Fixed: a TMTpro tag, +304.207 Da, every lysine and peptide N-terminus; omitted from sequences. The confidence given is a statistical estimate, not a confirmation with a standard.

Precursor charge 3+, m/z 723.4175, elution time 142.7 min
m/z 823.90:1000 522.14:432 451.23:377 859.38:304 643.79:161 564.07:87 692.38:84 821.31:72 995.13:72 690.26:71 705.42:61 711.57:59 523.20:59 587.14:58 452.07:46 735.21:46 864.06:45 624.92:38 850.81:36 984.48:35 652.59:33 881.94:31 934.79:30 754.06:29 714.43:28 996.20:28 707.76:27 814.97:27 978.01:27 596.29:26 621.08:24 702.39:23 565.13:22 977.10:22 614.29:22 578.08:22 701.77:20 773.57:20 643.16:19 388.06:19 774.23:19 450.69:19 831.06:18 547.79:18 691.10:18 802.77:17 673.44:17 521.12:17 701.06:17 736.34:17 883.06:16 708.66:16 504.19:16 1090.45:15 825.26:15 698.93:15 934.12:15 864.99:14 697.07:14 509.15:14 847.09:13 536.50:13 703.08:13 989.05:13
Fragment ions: y1 451.23; y1 iso1 452.07; y2 522.14; y2 iso1 523.20; b10(2+) 596.29; b11-18(2+) 643.79; b5 702.39; y4 735.21; y4 iso1 736.34; b14(2+) 823.90; b15(2+) 859.38
Hits:
  AAALAEGTTTLENVAK [0.99]
Molecular formula: C82[13C]14H164N20[15N]4O31
Theoretical neutral mass: 2167.2345 Da
Precursor mass error: -1.8 ppm
Backbone bonds with an ion: 5 of 15
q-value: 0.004
Neutral mass: 2167.231 Da
Cleavage: one end was not made by the enzyme
Stretches of unproven order: A1-A5, E6-T10, L11-E12, N13-V14

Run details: The analysed material came from Bacillus phage SPO1. Sample conditions: material: phage-infected cell lysate; extract: soluble protein after heat treatment (PISA); multiplexed conditions: buffer control, 3′3′-cGAMP 200 µM, 3′3′-cGG 200 µM; heat gradient 48–58 °C. Digestion was done with trypsin. Fragment spectra were generated by CID and measured on Orbitrap Eclipse. Fragment tolerance: 0.5 m/z.